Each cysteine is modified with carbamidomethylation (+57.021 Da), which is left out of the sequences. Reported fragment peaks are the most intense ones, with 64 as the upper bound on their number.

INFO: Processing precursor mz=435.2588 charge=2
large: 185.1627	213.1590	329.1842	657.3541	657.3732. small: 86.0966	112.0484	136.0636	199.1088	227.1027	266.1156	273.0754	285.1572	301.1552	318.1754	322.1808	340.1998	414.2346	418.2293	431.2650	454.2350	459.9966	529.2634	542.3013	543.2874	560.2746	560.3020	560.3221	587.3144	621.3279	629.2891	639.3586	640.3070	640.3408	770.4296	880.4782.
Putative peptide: VLPELNGK (99%)
Modified residues: none | Monoisotopic mass: 868.5018 Da | Mass error: +1.4 ppm | Intensity explained: 68% | Backbone bonds with an ion: 5 of 7 | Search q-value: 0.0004 | Protein: Glyceraldehyde-3-phosphate dehydrogenase A (gapA, P0A9B4) | Location: 218-225 | Protein's organism: Escherichia coli | Neutral mass: 868.503 Da | Order not shown by the fragments: N6-K8
Identified fragments:
- y6, 657.3541
- y6++, 329.1842
- b2, 213.1590
- a2, 185.1627
- y4, 431.2650
- imm(L/I), 86.0966
- y5, 560.3020
- y3, 318.1754
- internal PE, 227.1027
- internal PE-CO, 199.1088
- y7, 770.4296
- y4-NH3, 414.2346
- internal LNG, 285.1572

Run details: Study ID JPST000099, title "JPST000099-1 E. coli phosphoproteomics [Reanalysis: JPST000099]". Material from Escherichia coli was analysed. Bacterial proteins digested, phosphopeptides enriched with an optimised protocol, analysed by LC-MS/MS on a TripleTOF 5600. Sample details: extract: phosphopeptide enrichment. Proteolytic enzyme: trypsin. Instrument for these spectra: TripleTOF 5600.